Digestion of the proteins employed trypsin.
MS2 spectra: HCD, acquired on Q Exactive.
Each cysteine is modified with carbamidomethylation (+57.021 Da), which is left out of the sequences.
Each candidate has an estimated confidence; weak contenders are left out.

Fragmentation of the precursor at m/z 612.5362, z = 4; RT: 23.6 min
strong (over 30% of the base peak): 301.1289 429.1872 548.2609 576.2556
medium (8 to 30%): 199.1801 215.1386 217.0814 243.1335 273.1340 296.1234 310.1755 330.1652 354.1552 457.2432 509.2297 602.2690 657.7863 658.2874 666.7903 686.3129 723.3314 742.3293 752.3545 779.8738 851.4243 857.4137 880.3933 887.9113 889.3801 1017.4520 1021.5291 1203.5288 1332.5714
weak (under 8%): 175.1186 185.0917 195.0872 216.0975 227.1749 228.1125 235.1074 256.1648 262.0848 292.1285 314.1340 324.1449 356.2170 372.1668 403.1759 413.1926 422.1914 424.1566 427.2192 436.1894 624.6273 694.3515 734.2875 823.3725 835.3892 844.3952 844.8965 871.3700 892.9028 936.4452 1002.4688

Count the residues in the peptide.
20 amino acid residues.

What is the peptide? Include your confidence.
HYAGFPSELIEWHGHNDFYK
ID confidence: 0.99

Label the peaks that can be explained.
185.09 [internal-PS], 195.09 [internal-HG], 199.18 [internal-LI-28], 215.14 [internal-EL-28], 217.08 [internal-SE], 227.17 [internal-LI], 235.11 [internal-YA], 243.13 [internal-EL], 273.13 [a2], 292.13 [internal-YAG], 296.12 [internal-PSE-18], 301.13 [b2], 310.18 [y2], 314.13 [internal-PSE], 324.14 [internal-WH], 330.17 [internal-SEL], 354.16 [b3-18], 356.22 [internal-ELI], 372.17 [b3], 424.16 [internal-GHND], 427.22 [internal-PSEL], 429.19 [b4], 436.19 [b8-18^2+], 457.24 [y3], 509.23 [y8^2+], 548.26 [a5], 576.26 [b5], 602.27 [y9^2+], 624.63 [y15^3+], 657.79 [y10-18^2+], 658.29 [y10-18^2+ M+1], 666.79 [y10^2+], 686.31 [y5], 723.33 [y11^2+], 742.33 [b7-18], 779.87 [y12^2+], 823.37 [y6], 835.39 [y13-18^2+], 844.40 [y13^2+], 844.90 [y13^2+ M+1], 871.37 [b8-18], 880.39 [y7], 887.91 [y14^2+], 889.38 [b8], 936.45 [y15^2+], 1002.47 [b9], 1017.45 [y8], 1203.53 [y9], 1332.57 [y10]

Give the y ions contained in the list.
y2, y3, y5, y6, y7, y8, y9, y10, y11, y12, y13, y14 and y15.